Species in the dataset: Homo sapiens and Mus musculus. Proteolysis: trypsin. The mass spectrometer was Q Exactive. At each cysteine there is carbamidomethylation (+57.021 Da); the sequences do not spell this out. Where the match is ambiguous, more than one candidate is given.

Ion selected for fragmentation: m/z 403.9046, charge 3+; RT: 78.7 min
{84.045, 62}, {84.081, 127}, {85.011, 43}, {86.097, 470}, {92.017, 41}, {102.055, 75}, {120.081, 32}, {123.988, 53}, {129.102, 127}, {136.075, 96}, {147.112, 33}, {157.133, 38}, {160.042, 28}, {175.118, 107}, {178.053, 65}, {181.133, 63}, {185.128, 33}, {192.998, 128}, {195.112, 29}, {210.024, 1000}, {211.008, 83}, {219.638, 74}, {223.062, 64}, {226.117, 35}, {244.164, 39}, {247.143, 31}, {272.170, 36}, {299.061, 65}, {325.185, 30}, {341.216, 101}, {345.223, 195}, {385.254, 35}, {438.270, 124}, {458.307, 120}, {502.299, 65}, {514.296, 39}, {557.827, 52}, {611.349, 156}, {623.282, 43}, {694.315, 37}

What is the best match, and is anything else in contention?
KIYPPPELPR
Match probability: 99%
Other contenders: nothing close

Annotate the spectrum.
ion	m/z
y(1)	175.118
y(2)	272.170
y(3)	385.254
y(4)	514.296
y(5)	611.349
b(4)	502.299
imm E-H2O	84.045
imm K-NH3	84.081
imm L/I	86.097
imm E	102.055
imm Y	136.075